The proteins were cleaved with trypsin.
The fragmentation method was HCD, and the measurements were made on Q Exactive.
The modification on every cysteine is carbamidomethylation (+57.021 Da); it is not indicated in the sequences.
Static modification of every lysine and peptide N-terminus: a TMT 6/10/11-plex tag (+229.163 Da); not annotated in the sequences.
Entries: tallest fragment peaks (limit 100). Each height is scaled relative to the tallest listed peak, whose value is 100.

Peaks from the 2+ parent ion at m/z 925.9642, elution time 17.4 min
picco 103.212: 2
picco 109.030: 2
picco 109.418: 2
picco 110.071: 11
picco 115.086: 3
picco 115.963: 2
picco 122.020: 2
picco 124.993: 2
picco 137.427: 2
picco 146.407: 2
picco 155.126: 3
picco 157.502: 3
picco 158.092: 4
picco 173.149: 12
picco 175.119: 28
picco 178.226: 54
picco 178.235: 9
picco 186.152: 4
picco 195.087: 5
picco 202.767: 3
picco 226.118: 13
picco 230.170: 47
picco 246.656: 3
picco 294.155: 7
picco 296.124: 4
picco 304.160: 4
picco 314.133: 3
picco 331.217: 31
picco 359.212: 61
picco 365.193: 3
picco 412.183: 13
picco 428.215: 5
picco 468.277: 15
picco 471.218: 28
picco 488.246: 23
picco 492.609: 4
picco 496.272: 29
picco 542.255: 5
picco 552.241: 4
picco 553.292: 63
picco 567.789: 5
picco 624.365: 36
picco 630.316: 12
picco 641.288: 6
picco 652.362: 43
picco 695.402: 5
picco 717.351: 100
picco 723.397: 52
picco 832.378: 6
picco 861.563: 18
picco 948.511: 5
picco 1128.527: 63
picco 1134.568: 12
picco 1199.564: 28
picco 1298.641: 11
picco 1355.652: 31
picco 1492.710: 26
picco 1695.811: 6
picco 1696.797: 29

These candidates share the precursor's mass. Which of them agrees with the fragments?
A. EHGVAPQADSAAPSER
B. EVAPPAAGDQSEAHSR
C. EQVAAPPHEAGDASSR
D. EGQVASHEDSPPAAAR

Choose A, EHGVAPQADSAAPSER. Matched b and y ions by option: 19 for A, 3 for B, 3 for C and 3 for D.

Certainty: 99%
Peak labels:
717.351	y7
553.292	b3
1128.527	y11
359.212	b1
723.397	b5
230.170	tag ion
652.362	b4
624.365	a4
331.217	a1
1355.652	y14
496.272	b2
1199.564	y12
175.119	y1
471.218	y4-NH3
1492.710	y15
488.246	y4
468.277	a2
412.183	PQAD internal
226.118	PQ internal
1134.568	b9
630.316	y6
1298.641	y13
110.071	immonium H
294.155	HGV internal
832.378	y8
695.402	a5
567.789	b9 2+
195.087	HG internal
948.511	b7
542.255	y5-NH3
296.124	PSE-H2O internal
158.092	y1-NH3
304.160	y2
365.193	HGVA internal
314.133	PSE internal